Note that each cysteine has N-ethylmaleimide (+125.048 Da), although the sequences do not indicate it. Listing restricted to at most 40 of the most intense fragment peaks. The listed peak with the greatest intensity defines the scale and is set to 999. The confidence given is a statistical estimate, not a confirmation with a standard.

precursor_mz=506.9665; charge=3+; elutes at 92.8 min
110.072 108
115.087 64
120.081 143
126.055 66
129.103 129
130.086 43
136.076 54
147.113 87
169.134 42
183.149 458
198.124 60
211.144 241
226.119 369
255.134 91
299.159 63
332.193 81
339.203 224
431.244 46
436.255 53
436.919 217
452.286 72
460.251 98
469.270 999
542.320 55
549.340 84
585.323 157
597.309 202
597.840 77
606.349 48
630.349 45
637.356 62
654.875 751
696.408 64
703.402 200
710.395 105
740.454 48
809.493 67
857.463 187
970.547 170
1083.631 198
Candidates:
1. LPPQLLFIHQGQK - 99%
Molecular formula: C72H115N19O17
Monoisotopic mass: 1517.8718 Da
Mass error: +3.8 ppm
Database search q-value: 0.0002
From protein: Glutamate-rich WD repeat-containing protein 1 (l(2)09851, Q8SYL1)
Location: 413-425
Species: Drosophila melanogaster
Observed mass: 1517.878 Da
Residues the ladder does not order: G11-Q12
Ion assignments: 110.072: imm H; 120.081: imm F; 129.103: y1-H2O; 130.086: y1-NH3; 147.113: y1; 183.149: a2; 198.124: internal PQ-CO; 211.144: b2; 226.119: internal PQ; 299.159: y5++; 332.193: y3; 339.203: internal PQL; 436.255: b4; 436.919: y11+++; 452.286: internal PQLL; 460.251: y4; 469.270: y12+++; 542.320: y9++; 549.340: b5; 597.309: y5; 597.840: y10-NH3++; 606.349: y10++; 654.875: y11++; 696.408: internal PPQLLF; 703.402: y12++; 710.395: y6; 809.493: b7; 857.463: y7; 970.547: y8; 1083.631: y9

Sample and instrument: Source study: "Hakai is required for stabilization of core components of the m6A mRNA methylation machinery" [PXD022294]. Source species: Drosophila melanogaster. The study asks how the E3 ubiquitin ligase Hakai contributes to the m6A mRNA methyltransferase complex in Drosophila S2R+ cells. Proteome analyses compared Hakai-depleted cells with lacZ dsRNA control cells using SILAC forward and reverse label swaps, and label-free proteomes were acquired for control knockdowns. Sample conditions: strain: S2R+; material: cells; silac mix: Hakai knockdown (heavy) vs lacZ control knockdown (light), forward. The protease used was trypsin. Fragmentation was carried out by HCD, with Q Exactive Plus as the instrument.